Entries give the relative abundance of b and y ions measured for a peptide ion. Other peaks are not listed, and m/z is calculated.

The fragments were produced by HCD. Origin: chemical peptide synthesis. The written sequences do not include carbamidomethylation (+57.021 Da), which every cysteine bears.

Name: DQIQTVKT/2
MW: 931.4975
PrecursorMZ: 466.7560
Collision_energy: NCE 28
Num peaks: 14
120.066 40 y1
244.093 100 b2
248.160 44 y2
345.213 3 y6^2
347.229 9 y3
357.177 10 b3
409.243 3 y7^2
448.277 23 y4
485.235 5 b4
576.335 42 y5
586.283 7 b5
685.352 7 b6
689.419 69 y6
817.478 4 y7

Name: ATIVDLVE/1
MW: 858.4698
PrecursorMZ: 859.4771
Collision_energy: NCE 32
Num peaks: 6
173.092 22 b2
247.129 38 y2
286.176 53 b3
385.245 45 b4
500.271 100 b5
613.356 33 b6

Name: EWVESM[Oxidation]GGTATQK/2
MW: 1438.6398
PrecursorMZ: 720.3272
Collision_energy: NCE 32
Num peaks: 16
147.113 43 y1
275.171 13 y2
316.129 100 b2
376.219 26 y3
415.198 20 b3
447.256 17 y4
448.711 9 y9^2
548.304 11 y5
562.766 11 y11^2
605.325 17 y6
655.806 15 y12^2
662.347 74 y7
809.382 37 y8
896.414 91 y9
1025.457 96 y10
1124.525 54 y11

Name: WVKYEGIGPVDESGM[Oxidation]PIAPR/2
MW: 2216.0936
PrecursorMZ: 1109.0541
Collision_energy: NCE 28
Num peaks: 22
272.172 33 y2
286.155 25 b2
343.209 25 y3
414.250 17 b3
553.346 33 y5
577.313 33 b4
706.356 50 b5
763.377 17 b6
844.435 17 y8
876.461 75 b7
933.483 33 b8
966.480 100 y18^2
973.477 33 y9
1016.014 8 y19^2
1030.536 8 b9
1088.504 17 y10
1244.631 17 b11
1284.625 50 y12
1341.647 100 y13
1454.731 17 y14
1511.752 33 y15
1640.795 17 y16

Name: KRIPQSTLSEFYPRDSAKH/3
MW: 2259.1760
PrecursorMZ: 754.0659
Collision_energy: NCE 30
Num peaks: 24
156.077 100 y1
284.172 2 y2
285.203 3 b2
398.287 2 b3
406.243 2 b7^2
442.241 2 y4
462.785 2 b8^2
506.301 2 b9^2
560.780 3 y9^2
570.822 3 b10^2
644.356 2 b11^2
725.888 1 b12^2
810.422 6 y7
909.979 7 b15^2
924.562 1 b8
931.955 1 y16^2
973.485 3 y8
988.497 2 y17^2
989.013 6 b17^2
1053.061 73 b18^2
1120.553 2 y9
1140.637 4 b10
1249.596 1 y10
1336.628 2 y11

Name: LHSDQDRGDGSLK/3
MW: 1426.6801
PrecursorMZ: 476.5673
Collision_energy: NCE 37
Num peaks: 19
147.113 70 y1
251.150 100 b2
260.197 12 y2
338.182 6 b3
347.229 2 y3
366.704 5 y7^2
404.250 16 y4
488.246 28 y9^2
519.277 3 y5
541.237 3 b10^2
545.760 12 y10^2
584.753 9 b11^2
589.276 48 y11^2
657.805 6 y12^2
732.400 4 y7
847.427 8 y8
975.485 4 y9
1168.498 2 b11
1177.544 3 y11

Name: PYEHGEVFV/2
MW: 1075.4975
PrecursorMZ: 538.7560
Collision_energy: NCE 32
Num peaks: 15
118.086 25 y1
261.123 2 b2
264.116 2 b4^2
265.155 51 y2
292.627 4 b5^2
357.148 70 b6^2
390.166 7 b3
406.682 34 b7^2
480.217 2 b8^2
527.225 13 b4
584.246 10 b5
713.289 100 b6
812.357 89 b7
959.426 18 b8
979.452 1 y8

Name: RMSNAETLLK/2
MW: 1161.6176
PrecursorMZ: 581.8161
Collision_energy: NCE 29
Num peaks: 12
147.113 74 y1
260.197 50 y2
345.155 4 b6^2
373.281 5 y3
395.679 21 b7^2
452.221 2 b8^2
474.329 15 y4
560.261 8 b5
689.304 32 b6
790.351 54 b7
903.435 100 b8
1016.519 75 b9

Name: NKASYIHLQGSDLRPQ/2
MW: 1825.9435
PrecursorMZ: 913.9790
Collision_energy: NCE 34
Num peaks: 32
147.076 5 y1
243.145 18 b2
244.129 28 y2
314.182 16 b3
400.230 6 y3
401.214 7 b4
513.314 100 y4
564.278 11 b5
575.802 11 y10^2
628.341 3 y5
632.344 5 y11^2
677.362 10 b6
714.367 1 b13^2
715.373 4 y6
757.392 3 y13^2
772.395 29 y7
792.418 2 b14^2
792.910 7 y14^2
814.421 13 b7
840.944 1 b15^2
856.958 2 y15^2
900.453 32 y8
927.505 8 b8
1013.537 42 y9
1055.563 4 b9
1150.596 64 y10
1263.680 20 y11
1314.644 5 b12
1426.744 8 y12
1427.728 7 b13
1513.776 14 y13
1584.813 8 y14